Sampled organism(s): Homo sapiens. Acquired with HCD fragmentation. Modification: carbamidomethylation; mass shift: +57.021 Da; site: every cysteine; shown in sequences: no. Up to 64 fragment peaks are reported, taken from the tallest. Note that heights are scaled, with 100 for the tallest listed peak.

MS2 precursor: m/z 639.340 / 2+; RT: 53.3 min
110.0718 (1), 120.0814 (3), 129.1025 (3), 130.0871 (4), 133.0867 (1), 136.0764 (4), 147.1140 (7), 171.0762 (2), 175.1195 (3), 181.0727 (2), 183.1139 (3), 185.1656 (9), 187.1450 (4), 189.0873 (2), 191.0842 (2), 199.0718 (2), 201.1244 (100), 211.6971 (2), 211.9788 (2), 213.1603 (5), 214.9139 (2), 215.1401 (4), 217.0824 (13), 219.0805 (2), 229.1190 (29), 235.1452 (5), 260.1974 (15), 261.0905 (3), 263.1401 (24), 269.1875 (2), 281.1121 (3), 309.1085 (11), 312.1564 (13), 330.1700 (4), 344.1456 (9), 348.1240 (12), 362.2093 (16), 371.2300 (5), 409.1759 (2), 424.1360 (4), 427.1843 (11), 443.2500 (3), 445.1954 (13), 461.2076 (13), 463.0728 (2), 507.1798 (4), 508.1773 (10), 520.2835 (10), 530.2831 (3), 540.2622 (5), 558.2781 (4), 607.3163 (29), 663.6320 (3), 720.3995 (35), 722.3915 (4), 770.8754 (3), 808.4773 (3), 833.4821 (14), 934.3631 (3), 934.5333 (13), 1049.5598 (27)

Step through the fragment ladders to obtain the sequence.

Precursor at m/z 639.340 and 2+, hence neutral mass 1276.665 Da.

y ions in order from the C-terminus, measured from water plus a proton (19.018):
y1 147.1140: +128.0962 = K
y2 260.1974: +113.0834 = L/I
y4 520.2835: +260.0861 = possibly E + M
y5 607.3163: +87.0328 = S
y6 720.3995: +113.0832 = L/I
y7 833.4821: +113.0826 = L/I
y8 934.5333: +101.0512 = T
y9 1049.5598: +115.0265 = D
Remaining mass between the last y ion and MH+: 228.11 = possibly D + L/I, or E + V, or M + P

b series, read from the N-terminus, starting from a proton (1.007):
b2 229.1190: +228.1117 = possibly D + L/I, or E + V, or M + P
b3 344.1456: +115.0266 = D
b4 445.1954: +101.0498 = T
b5 558.2781: +113.0827 = L/I

Combined: (228.1117 Da)DTLLS(260.0861 Da)LK. These steps give only the mass of each gap. L = Leu or Ile.

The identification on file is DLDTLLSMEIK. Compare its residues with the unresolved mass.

DL weighs 228.111, for the gap of 228.1117.
ME weighs 260.083, for the gap of 260.0861.
The whole peptide comes to 1276.658 Da, against 1276.665 measured.

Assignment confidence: 99%
Annotated peaks: 129.1025 -> y1-18 | 130.0871 -> y1-17 | 147.1140 -> y1 | 187.1450 -> int(TL-28) | 189.0873 -> int(DT-28) | 191.0842 -> int(SM-28) | 199.0718 -> int(DT-18) | 201.1244 -> a2 | 215.1401 -> int(TL) | 217.0824 -> int(DT) | 219.0805 -> int(SM) | 229.1190 -> b2 | 260.1974 -> y2 | 261.0905 -> int(ME) | 312.1564 -> int(LDT-18) | 330.1700 -> int(LDT) | 344.1456 -> b3 | 348.1240 -> int(SME) | 371.2300 -> y3-18 | 427.1843 -> b4-18 | 443.2500 -> int(LDTL) | 445.1954 -> b4 | 461.2076 -> int(LSME) | 520.2835 -> y4 | 530.2831 -> a5 | 540.2622 -> b5-18 | 558.2781 -> b5 | 607.3163 -> y5 | 720.3995 -> y6 | 833.4821 -> y7 | 934.5333 -> y8 | 1049.5598 -> y9